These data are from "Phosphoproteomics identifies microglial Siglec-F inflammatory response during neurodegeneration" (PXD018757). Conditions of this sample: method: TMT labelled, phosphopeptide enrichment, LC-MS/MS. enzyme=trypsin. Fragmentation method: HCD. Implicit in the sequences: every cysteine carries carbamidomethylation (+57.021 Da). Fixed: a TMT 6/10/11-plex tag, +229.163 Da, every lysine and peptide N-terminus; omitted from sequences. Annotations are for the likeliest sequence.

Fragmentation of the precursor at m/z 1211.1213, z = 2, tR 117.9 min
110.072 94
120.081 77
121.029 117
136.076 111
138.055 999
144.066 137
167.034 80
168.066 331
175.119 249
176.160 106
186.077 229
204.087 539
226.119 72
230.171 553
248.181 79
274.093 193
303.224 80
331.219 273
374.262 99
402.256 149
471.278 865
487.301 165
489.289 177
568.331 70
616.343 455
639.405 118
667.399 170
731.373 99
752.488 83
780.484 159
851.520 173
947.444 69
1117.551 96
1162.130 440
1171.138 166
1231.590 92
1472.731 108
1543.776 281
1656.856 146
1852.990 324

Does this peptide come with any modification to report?
Yes. Modification(s): phosphorylation on S3.

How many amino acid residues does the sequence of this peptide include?
Length: 20 residues.

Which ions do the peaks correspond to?
y1 (175.119); y4 (487.301); y5 (616.343); y6 (731.373); y8 (947.444); y10 (1117.551); y11 (1231.590); y13 (1472.731); y14 (1543.776); y15 (1656.856); y17 (1852.990); b1 (331.219); b2 (402.256); b3-H3PO4 (471.278); b4-H3PO4 (568.331); b5-H3PO4 (667.399); b6-H3PO4 (780.484); b7-H3PO4 (851.520); a1 (303.224); a2 (374.262); p-H3PO4++ (1162.130); tag ion (230.171)

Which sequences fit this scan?
TAS[Phospho]PVIALQNGLSEDEALQR - 0.99

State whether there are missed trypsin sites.
The peptide contains none.

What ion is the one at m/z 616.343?
m/z 616.343 represents y5, namely the last 5 residues (EALQR), charge 1+.

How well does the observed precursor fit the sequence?
The calculated m/z equals 1211.1148; accordingly, the error equals +5.3 ppm.